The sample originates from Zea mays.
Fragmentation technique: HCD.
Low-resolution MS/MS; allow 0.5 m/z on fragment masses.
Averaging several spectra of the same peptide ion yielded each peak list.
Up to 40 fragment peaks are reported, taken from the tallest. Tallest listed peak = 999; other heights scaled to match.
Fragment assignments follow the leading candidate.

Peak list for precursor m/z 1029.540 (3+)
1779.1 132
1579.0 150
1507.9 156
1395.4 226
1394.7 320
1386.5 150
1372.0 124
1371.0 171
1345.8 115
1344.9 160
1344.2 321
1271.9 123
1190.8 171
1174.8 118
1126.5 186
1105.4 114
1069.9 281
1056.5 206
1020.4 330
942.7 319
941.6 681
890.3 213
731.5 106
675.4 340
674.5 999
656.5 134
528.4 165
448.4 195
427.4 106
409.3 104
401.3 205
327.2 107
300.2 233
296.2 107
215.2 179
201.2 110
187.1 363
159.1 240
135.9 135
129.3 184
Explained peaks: 159.1: a2, 187.1: b2, 201.2: b4++, 300.2: b3, 401.3: b4, 448.4: y4, 656.5: y6-H2O, 674.5: y6, 675.4: y6 M+1, 890.3: y17++, 941.6: y9, 942.7: y9 M+1, 1020.4: y19++, 1056.5: y10, 1069.9: y20++, 1126.5: y21++, 1271.9: y23++, 1344.2: y25++, 1371.0: y13, 1372.0: y13 M+1, 1394.7: y26++, 1507.9: y14, 1579.0: y15, 1779.1: y17
Potential peptides: {"DAITGSYQLVFLSLAHNSLDGPIPESLTK": 0.99}
Mods: none
Elemental formula: C139H220N34O45
Intensity explained: 74%
Order not shown by the fragments: D1-A2, G5-S6, Y7-Q8, F11-L12, S13-L14, N17-L19, G21-I23, P24-E25, S26-K29